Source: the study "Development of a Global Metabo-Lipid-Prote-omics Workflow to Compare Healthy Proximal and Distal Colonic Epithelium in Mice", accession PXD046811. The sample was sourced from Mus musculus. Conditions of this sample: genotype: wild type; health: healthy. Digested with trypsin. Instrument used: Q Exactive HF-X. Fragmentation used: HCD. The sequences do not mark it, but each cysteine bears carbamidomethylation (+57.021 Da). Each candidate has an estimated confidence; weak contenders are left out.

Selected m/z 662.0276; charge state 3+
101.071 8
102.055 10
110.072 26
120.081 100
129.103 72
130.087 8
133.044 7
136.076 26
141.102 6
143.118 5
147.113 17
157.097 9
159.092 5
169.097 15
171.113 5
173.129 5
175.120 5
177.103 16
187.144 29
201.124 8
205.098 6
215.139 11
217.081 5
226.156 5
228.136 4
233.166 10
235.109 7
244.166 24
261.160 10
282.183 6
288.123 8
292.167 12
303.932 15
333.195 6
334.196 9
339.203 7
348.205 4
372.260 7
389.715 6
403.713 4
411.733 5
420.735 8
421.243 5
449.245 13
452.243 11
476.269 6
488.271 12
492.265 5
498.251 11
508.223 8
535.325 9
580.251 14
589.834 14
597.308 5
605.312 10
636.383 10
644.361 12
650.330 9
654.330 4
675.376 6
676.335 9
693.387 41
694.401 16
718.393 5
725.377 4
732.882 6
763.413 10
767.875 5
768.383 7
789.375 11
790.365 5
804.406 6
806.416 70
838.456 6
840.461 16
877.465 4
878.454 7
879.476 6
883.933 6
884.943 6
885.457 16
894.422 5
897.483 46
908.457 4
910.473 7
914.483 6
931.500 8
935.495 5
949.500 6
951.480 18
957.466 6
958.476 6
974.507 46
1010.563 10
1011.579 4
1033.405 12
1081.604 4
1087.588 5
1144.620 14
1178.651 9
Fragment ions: {"Imm-H": 110.072, "Imm-F": 120.081, "a1+": 129.103, "y1-NH3+": 130.087, "Imm-Y": 136.076, "int. PA-CO": 141.102, "int. LG-CO": 143.118, "y1+": 147.113, "b1+": 157.097, "int. PA": 169.097, "int. LG": 171.113, "int. GF-CO": 177.103, "int. GF": 205.098, "y2-H2O+": 226.156, "y2+": 244.166, "int. IPA": 282.183, "int. YK": 292.167, "int. PALG": 339.203, "y3+": 372.260, "b7++": 403.713, "y7-H2O++": 411.733, "y7++": 420.735, "y8++": 449.245, "b8++": 452.243, "y4+": 535.325, "b5+": 580.251, "y11++": 589.834, "y6-H2O+": 675.376, "y6+": 693.387, "y13-NH3++": 694.401, "b14++": 725.377, "b7+": 806.416, "y7+": 840.461, "y8-H2O+": 879.476, "b8-H2O+": 885.457, "y8+": 897.483, "b17-H2O++": 910.473, "y17++": 914.483, "b9+": 974.507, "y9+": 1010.563, "y10+": 1081.604, "b10+": 1087.588, "b11+": 1144.620, "y11+": 1178.651}
Sequences that fit:
#1 (+43.01)-LNDGHLIPALGFGTYKPK (85%)
Modifications: carbamylation on the N-terminus | Monoisotopic mass: 1983.0578 Da | Precursor mass error: +1.6 ppm | Observed mass: 1983.061 Da